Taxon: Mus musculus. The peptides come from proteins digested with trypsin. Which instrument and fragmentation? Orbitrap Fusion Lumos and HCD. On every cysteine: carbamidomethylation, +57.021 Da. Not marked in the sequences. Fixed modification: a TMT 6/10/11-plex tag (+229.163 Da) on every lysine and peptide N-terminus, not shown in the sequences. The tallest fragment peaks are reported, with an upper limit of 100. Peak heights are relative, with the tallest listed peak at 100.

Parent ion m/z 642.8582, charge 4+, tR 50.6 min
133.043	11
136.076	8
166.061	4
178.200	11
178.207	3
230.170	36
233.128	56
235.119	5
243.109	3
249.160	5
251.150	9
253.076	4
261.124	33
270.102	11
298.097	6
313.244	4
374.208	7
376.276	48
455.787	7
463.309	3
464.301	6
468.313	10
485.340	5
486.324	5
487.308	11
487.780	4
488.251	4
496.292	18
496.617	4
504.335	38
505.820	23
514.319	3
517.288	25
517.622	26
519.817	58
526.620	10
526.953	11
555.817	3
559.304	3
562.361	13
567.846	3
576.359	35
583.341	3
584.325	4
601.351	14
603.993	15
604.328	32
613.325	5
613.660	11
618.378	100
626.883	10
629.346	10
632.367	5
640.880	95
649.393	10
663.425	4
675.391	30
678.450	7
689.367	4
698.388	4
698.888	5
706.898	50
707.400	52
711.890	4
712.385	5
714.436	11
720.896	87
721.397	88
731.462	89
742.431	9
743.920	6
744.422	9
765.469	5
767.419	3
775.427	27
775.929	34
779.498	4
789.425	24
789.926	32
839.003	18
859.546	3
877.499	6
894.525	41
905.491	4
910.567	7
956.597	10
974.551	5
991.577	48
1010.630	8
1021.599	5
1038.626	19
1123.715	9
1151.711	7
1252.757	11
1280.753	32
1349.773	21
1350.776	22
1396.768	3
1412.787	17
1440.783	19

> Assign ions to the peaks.
376.276 y1 +K; 504.335 y2 +Q; 618.378 y3 +N; 731.462 y4 +L; 894.525 y5 +Y; 991.577 y6 +P; 496.292 y6++; 485.340 b2 +VR; 910.567 b6; 455.787 b6++; 1038.626 b7 +Q; 519.817 b7++; 1151.711 b8 +I; 576.359 b8++; 1280.753 b9 +E; 640.880 b9++; 1440.783 b10 +C; 720.896 b10++; 789.425 b11++ +H; 526.620 b11+++; 613.325 b13+++ +PY; 486.324 y2-H2O; 487.308 y2-NH3; 601.351 y3-NH3; 714.436 y4-NH3; 877.499 y5-NH3; 974.551 y6-NH3; 487.780 y6-NH3++; 468.313 b2-NH3; 678.450 b4-NH3; 779.498 b5-NH3; 1021.599 b7-NH3; 567.846 b8-NH3++; 632.367 b9-NH3++; 711.890 b10-H2O++; 712.385 b10-NH3++; 1010.630 a7; 1123.715 a8; 1252.757 a9; 1412.787 a10; 233.128 internal PY-CO; 235.119 internal HP; 243.109 internal NQ; 261.124 internal PY; 270.102 internal CH-CO; 298.097 internal CH; 374.208 internal PYL; 488.251 internal PYLN; 133.043 imm C(cam); 136.076 imm Y; 230.170 whole tag; 526.953 b11+++ 13C; 721.397 b10++ 13C; 789.926 b11++ 13C

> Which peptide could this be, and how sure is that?
VRPITNQIECHPYLNQK
Certainty: 0.99

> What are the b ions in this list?
b2, b6, b7, b8, b9, b10, b11 and b13.

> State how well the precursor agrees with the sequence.
Error in ppm: -0.4 (calculated m/z 642.8585).